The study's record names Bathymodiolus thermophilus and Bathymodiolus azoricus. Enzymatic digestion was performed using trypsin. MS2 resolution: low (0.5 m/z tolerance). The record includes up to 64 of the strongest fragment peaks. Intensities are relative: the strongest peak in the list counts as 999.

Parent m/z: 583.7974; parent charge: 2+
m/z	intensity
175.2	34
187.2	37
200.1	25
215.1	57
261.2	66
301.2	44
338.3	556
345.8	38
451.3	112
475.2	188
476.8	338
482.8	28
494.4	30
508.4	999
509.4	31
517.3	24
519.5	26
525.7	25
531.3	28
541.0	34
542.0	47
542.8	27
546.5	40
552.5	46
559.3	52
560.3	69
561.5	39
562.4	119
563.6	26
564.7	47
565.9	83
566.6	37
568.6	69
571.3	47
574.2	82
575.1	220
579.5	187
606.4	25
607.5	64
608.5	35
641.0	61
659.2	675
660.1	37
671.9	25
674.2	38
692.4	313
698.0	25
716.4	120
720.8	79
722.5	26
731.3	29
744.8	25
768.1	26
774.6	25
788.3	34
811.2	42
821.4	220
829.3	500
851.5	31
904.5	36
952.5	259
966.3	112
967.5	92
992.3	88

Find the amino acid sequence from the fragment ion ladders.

Precursor neutral mass is 1165.580 Da (m/z 583.7974, charge state 2+).

y ions, from the C-terminus, starting at water plus a proton (19.018):
y1 175.2: +156.2 = R
y2 338.3: +163.1 = Y
y3 451.3: +113.0 = L/I
y4 508.4: +57.1 = G
y5 579.5: +71.1 = A
y6 692.4: +112.9 = L/I
y7 821.4: +129.0 = E
y8 952.5: +131.1 = M
The whole peptide (MH+) lies 214.1 above the last y ion, matching a gap that could be D + V, or L/I + T

From a start of one proton (1.007), the b ions read from the N-terminal end:
b2 215.1: +214.1 = a gap that could be D + V, or L/I + T
b4 475.2: +260.1 = a gap that could be E + M, or F + L/I, or L/I + M(+15.99), or P + Y
b6 659.2: +184.0 = a gap that could be A + L/I, or P + S
b7 716.4: +57.2 = G
b8 829.3: +112.9 = L/I
b9 992.3: +163.0 = Y
Between the last b ion and the whole peptide (MH+ - H2O): 156.3 = R

Combined: (214.1 Da)MELAGLYR. These steps give only the mass of each gap. Mass does not tell L from I, so L stands for either.

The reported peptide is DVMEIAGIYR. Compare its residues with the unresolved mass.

214.1: DV, 214.095 by calculation
The peptide's calculated mass is 1165.580 Da.

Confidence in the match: firm, 99%
Annotated peaks:
- y1+, 175.2
- a2+, 187.2
- b2+, 215.1
- y2+, 338.3
- y3+, 451.3
- b4+, 475.2
- y8++, 476.8
- y4+, 508.4
- y4+ isotope, 509.4
- y5-NH3+, 562.4
- prec-H2O++, 575.1
- y5+, 579.5
- b6+, 659.2
- b6+ isotope, 660.1
- y6+, 692.4
- b7+, 716.4
- y7+, 821.4
- b8+, 829.3
- y8+, 952.5
- b9+, 992.3